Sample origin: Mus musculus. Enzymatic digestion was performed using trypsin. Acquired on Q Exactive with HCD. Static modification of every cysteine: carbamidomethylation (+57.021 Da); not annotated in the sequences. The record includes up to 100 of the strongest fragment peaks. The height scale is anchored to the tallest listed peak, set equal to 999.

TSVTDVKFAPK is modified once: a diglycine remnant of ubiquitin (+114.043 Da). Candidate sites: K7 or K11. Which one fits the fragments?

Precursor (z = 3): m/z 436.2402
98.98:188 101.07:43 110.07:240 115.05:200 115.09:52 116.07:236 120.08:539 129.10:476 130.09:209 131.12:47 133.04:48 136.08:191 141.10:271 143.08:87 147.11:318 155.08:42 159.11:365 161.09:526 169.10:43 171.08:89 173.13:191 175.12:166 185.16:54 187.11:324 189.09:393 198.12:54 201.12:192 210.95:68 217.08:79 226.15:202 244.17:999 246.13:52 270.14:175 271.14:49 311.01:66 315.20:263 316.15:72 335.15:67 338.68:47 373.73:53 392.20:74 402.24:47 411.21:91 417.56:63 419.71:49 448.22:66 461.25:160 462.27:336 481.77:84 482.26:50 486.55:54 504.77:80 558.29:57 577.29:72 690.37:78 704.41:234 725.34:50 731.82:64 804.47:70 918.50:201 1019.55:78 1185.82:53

y(1) at 147.11, y(2) at 244.17 and y(4) at 462.27 will fit K7 but will not fit K11. Modified at K7: TSVTDVK(+114.04)FAPK.

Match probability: 0.99
Fragment ions: 120.08 (imm(F)) | 129.10 (y(1)-H2O) | 130.09 (y(1)-NH3) | 141.10 (int(AP-CO)) | 147.11 (y(1)) | 159.11 (int(SV-CO)) | 161.09 (a(2)) | 169.10 (int(AP)) | 171.08 (b(2)-H2O) | 173.13 (int(VT-CO)) | 187.11 (int(SV)) | 189.09 (b(2)) | 201.12 (int(VT)) | 217.08 (int(TD)) | 226.15 (y(2)-H2O) | 244.17 (y(2)) | 270.14 (b(3)-H2O) | 315.20 (y(3)) | 316.15 (int(VTD)) | 402.24 (y(6)++) | 461.25 (int(K(+114.04)FA)) | 462.27 (y(4)) | 558.29 (int(TDVK(+114.04))) | 704.41 (y(5)) | 918.50 (y(7)) | 1019.55 (y(8))